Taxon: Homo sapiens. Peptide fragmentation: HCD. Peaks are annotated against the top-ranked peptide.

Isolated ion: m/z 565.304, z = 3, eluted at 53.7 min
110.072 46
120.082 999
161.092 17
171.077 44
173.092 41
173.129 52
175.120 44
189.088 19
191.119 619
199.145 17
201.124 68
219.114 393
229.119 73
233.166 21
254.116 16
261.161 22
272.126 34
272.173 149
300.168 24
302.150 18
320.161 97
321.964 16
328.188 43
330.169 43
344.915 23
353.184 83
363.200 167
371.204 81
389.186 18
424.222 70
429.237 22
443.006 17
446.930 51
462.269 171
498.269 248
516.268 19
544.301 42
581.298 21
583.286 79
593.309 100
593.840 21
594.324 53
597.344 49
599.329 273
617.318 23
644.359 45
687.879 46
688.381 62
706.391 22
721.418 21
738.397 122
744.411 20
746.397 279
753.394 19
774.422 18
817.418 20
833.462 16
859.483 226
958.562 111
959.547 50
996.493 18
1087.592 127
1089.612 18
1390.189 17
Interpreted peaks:
175.120 y1 +R
363.200 y3 +ST
462.269 y4 +V
599.329 y5 +H
300.168 y5^2
746.397 y6 +F
859.483 y7 +I
1087.592 y9 +EV
544.301 y9^2
593.840 y10^2 +V
644.359 y11^2 +T
687.879 y12^2 +S
738.397 y13^2 +T
219.114 b2 +FA
320.161 b3 +T
302.150 b3-H2O
389.186 b4-H2O
817.418 b8-H2O
191.119 a2
161.092 TS-CO internal
171.077 TS-H2O internal
173.092 AT internal
173.129 TV-CO internal
189.088 TS internal
201.124 TV internal
229.119 VE internal
233.166 IF-CO internal
261.161 IF internal
328.188 VEV internal
330.169 TVE internal
429.237 TVEV internal
110.072 immonium H
120.082 immonium F
688.381 y12^2 M+1
Shortlist:
  FATSTVEVIFHVSTR [very high, 99%]
Modifications: none | Molecular formula: C77H120N20O23 | Theoretical neutral mass: 1692.8835 Da | Share of listed intensity explained: 75% | Neutral mass: 1692.890 Da | Order not shown by the fragments: F1-A2, E7-V8, S13-T14